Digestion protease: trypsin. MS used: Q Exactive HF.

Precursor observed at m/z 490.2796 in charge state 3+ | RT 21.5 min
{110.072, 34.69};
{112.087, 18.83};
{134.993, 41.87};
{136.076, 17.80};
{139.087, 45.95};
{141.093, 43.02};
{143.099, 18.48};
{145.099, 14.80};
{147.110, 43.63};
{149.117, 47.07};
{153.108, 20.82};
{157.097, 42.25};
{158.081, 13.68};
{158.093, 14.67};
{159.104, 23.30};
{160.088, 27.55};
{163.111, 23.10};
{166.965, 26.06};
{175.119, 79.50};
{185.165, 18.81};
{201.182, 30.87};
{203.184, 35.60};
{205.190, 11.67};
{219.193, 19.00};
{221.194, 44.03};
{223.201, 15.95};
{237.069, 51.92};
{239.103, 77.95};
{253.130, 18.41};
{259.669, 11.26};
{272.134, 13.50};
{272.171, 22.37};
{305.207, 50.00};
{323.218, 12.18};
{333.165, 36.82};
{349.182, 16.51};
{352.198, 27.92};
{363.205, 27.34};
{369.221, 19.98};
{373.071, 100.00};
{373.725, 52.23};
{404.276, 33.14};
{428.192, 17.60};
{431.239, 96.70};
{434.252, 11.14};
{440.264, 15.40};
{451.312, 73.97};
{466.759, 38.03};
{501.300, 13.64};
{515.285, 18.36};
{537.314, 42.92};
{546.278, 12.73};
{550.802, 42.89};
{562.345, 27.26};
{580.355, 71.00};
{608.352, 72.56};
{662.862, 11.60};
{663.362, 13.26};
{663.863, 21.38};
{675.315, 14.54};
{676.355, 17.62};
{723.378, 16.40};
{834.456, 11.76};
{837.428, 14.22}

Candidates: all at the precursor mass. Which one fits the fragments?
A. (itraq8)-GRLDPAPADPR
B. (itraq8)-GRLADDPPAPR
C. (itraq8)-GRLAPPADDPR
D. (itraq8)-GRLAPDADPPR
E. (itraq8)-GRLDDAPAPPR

Chosen: E ((itraq8)-GRLDDAPAPPR). b and y ions matched in the spectrum: 5 for A, 7 for B, 3 for C, 5 for D and 13 for E.

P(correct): 99%
Identified fragments:
y1+ +R: 175.119
y2+ +P: 272.171
y3+ +P: 369.221
y4+ +A: 440.264
y5+ +P: 537.314
y6+ +A: 608.352
y7+ +D: 723.378
b2++ +(itraq8)-GR: 259.669
b4++ +LD: 373.725
b5++ +D: 431.239
b6++ +A: 466.759
b7++ +P: 515.285
b8++ +A: 550.802
y1-NH3+: 158.093
y3-NH3+: 352.198
b2-NH3+: 501.300
internal PAPP: 363.205
imm. R-NH3: 112.087